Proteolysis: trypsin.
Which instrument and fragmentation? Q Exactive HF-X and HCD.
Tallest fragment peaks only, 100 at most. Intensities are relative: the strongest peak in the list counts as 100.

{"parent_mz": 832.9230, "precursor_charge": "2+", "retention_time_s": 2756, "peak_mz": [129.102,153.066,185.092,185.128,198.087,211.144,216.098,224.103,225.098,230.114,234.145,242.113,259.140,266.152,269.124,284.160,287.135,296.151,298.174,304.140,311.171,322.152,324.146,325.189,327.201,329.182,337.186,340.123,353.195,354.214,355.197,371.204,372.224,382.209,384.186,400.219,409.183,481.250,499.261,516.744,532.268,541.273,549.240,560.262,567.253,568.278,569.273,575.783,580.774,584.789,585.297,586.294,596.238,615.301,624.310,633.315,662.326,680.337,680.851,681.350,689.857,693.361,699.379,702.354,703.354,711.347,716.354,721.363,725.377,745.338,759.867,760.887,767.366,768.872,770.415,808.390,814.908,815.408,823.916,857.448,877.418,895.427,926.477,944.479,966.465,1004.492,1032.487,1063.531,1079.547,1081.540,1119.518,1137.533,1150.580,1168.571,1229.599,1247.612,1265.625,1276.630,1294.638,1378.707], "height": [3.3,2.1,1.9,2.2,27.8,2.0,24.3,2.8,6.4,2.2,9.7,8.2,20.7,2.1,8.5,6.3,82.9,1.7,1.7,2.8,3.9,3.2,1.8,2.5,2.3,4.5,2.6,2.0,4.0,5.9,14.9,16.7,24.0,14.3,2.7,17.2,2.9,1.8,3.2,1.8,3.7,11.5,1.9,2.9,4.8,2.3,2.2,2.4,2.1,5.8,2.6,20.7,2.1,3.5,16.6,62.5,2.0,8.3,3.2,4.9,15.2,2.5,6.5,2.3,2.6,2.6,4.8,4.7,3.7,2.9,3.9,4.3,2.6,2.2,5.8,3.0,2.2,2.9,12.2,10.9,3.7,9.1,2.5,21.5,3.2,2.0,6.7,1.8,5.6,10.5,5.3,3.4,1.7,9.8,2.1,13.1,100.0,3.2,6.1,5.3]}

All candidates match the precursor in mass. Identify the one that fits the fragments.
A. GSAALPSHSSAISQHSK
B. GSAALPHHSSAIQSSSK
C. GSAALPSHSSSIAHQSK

Candidate A.

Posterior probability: 99%
Fragment matches: 234.145 y(2) | 371.204 y(3) | 499.261 y(4) | 586.294 y(5) | 699.379 y(6) | 770.415 y(7) | 857.448 y(8) | 944.479 y(9) | 1081.540 y(10) | 541.273 y(10)^2 | 1168.571 y(11) | 584.789 y(11)^2 | 1265.625 y(12) | 633.315 y(12)^2 | 1378.707 y(13) | 689.857 y(13)^2 | 725.377 y(14)^2 | 760.887 y(15)^2 | 216.098 b(3) | 287.135 b(4) | 400.219 b(5) | 721.363 b(8) | 808.390 b(9) | 895.427 b(10) | 966.465 b(11) | 1079.547 b(12) | 1294.638 b(14) | 716.354 b(15)^2 | 759.867 b(16)^2 | 129.102 y(1)-H2O | 353.195 y(3)-H2O | 481.250 y(4)-H2O | 569.273 y(5)-NH3 | 926.477 y(9)-H2O | 1063.531 y(10)-H2O | 532.268 y(10)-H2O^2 | 575.783 y(11)-H2O^2 | 1247.612 y(12)-H2O | 624.310 y(12)-H2O^2 | 680.851 y(13)-H2O^2 | 681.350 y(13)-NH3^2 | 198.087 b(3)-H2O | 269.124 b(4)-H2O | 382.209 b(5)-H2O | 703.354 b(8)-H2O | 877.418 b(10)-H2O | 1276.630 b(14)-H2O | 259.140 a(4) | 372.224 a(5) | 823.916 prec-H2O^2 | 185.092 internal-PS | 185.128 internal-AL | 211.144 internal-LP | 225.098 internal-SH | 230.114 internal-SAA | 298.174 internal-LPS | 304.140 internal-PSH-H2O | 311.171 internal-ISQ-H2O | 322.152 internal-PSH | 329.182 internal-ISQ | 409.183 internal-PSHS | 567.253 internal-PSHSSA